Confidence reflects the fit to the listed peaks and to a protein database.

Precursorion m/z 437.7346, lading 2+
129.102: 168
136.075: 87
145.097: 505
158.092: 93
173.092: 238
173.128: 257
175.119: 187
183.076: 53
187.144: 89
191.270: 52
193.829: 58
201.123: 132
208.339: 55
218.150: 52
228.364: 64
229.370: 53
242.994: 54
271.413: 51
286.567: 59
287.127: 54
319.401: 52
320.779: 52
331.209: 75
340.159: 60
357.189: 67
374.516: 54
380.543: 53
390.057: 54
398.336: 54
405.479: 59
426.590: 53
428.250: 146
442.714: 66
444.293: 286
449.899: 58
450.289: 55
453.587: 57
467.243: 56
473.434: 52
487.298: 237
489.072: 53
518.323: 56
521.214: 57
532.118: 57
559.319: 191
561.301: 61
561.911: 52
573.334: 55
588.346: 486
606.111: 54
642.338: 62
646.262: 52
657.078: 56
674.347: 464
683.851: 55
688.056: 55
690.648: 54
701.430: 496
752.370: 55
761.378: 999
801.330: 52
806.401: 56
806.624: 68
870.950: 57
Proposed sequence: ISDDLGVR (0.99)
Modified residues: none | Molecular formula: C36H63N11O14 | Theoretical neutral mass: 873.4556 Da | Share of listed intensity explained: 35% | Backbone bonds with an ion: 6 of 7 | Source protein: Importin N-terminal domain-containing protein (CHLRE_08g377450v5, A0A2K3DHS6) | Location: 57-64 | Organism: Chlamydomonas reinhardtii | Order taken from the database: G6-V7
Annotation: 175.119 (y1), 331.209 (y3), 444.293 (y4), 559.319 (y5), 674.347 (y6), 761.378 (y7), 201.123 (b2), 158.092 (y1-NH3), 173.128 (a2)

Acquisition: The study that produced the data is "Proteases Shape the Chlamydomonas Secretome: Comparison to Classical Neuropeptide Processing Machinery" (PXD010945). The material is from Chlamydomonas reinhardtii. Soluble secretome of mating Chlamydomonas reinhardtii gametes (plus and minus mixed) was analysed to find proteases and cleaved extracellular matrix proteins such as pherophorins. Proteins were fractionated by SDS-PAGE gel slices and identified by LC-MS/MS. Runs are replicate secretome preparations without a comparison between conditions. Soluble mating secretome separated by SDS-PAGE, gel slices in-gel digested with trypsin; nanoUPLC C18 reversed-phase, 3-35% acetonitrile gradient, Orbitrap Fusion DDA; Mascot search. The protease used was trypsin. For these measurements the instrument was Orbitrap Fusion.